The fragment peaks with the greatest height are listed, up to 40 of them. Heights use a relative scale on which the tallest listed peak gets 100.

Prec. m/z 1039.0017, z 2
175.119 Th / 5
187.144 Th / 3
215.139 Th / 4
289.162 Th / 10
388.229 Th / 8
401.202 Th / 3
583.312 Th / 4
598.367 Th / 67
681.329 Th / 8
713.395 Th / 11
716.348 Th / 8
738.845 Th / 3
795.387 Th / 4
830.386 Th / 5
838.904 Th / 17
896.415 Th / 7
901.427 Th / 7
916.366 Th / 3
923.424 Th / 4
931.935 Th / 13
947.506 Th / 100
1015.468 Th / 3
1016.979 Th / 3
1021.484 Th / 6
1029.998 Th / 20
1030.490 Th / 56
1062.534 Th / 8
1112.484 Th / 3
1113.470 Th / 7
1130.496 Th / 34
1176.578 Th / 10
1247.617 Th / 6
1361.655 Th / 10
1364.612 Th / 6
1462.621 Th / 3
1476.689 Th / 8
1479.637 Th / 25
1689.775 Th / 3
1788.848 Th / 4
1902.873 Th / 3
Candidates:
1) TLADSLDNANDPHDPIVNR	near certain, 99%
Modifications: none
Elemental formula: C86H137N27O33
Theoretical neutral mass: 2075.9872 Da
Precursor mass error: +0.8 ppm
Cleavages seen: 15 of 18
Precursor neutral mass: 2075.989 Da
Annotated peaks: y1 (175.119) | a2 (187.144) | b2 (215.139) | y2 (289.162) | y3 (388.229) | b4 (401.202) | b6-H2O (583.312) | y5 (598.367) | y12^2 (681.329) | y6 (713.395) | b7 (716.348) | y13^2 (738.845) | y14^2 (795.387) | b8 (830.386) | y15^2 (838.904) | y16^2 (896.415) | b9 (901.427) | y17-NH3^2 (923.424) | y17^2 (931.935) | y8 (947.506) | b10 (1015.468) | precursor-H2O^2 (1029.998) | precursor-NH3^2 (1030.490) | y9 (1062.534) | b11-H2O (1112.484) | b11-NH3 (1113.470) | b11 (1130.496) | y10 (1176.578) | y11 (1247.617) | y12 (1361.655) | b13 (1364.612) | b14-NH3 (1462.621) | y13 (1476.689) | b14 (1479.637) | b16 (1689.775) | b17 (1788.848) | b18 (1902.873)

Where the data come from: Conditions of this sample: run type: standard. These are HCD spectra. These are synthetic peptides, not a digest.